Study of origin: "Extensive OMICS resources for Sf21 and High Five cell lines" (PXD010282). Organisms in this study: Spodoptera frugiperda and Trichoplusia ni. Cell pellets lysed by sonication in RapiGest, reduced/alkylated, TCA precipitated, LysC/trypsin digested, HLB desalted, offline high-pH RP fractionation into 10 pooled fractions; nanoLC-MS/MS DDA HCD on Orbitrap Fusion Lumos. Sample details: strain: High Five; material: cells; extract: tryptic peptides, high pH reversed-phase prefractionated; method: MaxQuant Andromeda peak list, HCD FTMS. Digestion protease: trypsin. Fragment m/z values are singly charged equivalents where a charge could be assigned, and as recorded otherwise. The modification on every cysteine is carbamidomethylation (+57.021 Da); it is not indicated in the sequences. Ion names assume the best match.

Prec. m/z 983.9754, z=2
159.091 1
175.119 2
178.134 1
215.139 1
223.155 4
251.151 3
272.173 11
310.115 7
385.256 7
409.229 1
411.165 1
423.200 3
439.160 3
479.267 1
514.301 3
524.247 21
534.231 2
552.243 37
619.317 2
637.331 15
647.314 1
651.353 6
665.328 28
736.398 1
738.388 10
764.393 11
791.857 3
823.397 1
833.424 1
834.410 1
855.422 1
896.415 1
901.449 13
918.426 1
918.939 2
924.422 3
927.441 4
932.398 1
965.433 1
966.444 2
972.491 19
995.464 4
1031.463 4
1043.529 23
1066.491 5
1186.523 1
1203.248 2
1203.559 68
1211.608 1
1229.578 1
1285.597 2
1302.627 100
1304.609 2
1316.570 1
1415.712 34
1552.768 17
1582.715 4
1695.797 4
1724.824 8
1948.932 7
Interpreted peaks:
y1 +R	175.119
y2 +P	272.173
y3 +L	385.256
y4 +E	514.301
y5 +H	651.353
y6 +S	738.388
y7 +Y	901.449
y8 +A	972.491
y9 +A	1043.529
y10 +C	1203.559
y11 +V	1302.627
y12 +I	1415.712
y13 +H	1552.768
y14++ +D	834.410
y15 +G	1724.824
y16++ +E	927.441
b5	552.243
b6 +I	665.328
b7 +V	764.393
b8 +C	924.422
b9 +A	995.464
b10 +A	1066.491
b11 +Y	1229.578
b14 +SHE	1582.715
b14++	791.857
b15 +L	1695.797
y10-NH3	1186.523
y11-NH3	1285.597
y16-H2O++	918.426
b5-H2O	534.231
b6-H2O	647.314
a2	215.139
a5	524.247
a6	637.331
a7	736.398
HI-CO internal	223.155
HI internal	251.151
GDH internal	310.115
GDHI internal	423.200
EGDH internal	439.160
Peptide call: IEGDHIVCAAYSHELPR
Probability: 0.99
Molecular formula: C85H131N25O27S | Precursor error: -0.2 ppm | Matched intensity: 93% | Bond coverage: 16 of 16 | Precursor neutral mass: 1965.936 Da | Order not shown by the fragments: none